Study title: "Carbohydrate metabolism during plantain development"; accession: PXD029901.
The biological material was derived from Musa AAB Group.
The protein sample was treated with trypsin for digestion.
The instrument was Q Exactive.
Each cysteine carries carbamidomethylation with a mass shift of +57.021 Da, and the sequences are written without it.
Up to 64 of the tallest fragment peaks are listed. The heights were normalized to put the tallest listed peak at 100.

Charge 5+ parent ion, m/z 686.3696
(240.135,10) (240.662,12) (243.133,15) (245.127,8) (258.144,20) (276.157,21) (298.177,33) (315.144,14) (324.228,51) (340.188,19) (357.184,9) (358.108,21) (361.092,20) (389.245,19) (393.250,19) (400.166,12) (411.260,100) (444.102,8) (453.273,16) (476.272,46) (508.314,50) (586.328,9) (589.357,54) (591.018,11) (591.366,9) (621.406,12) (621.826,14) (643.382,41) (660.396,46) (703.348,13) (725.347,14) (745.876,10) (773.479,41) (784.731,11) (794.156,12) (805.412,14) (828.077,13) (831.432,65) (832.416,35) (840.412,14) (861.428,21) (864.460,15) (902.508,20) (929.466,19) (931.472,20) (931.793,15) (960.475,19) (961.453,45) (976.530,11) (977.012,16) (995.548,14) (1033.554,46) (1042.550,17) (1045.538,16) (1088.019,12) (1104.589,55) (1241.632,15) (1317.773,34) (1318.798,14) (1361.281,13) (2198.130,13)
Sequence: LLPIISPLTEFDHPEKGDALHAMELALSIEK
Probability: 0.90
Mods: none
Formula: C156H251N37O47S
Monoisotopic mass: 3426.8109 Da
Error: +0.2 ppm
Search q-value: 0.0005
From protein: Ferritin (GSMUA_17430.1, A0A804L5H9)
Residues: 154-184
Peak labels:
276.157,y2
389.245,y3
476.272,y4
589.357,y5
660.396,y6
773.479,y7
902.508,y8
1033.554,y9
1104.589,y10
1241.632,y11
976.530,y18++
324.228,b3
258.144,y2-H2O
298.177,ISP internal
411.260,PIIS internal
508.314,PIISP internal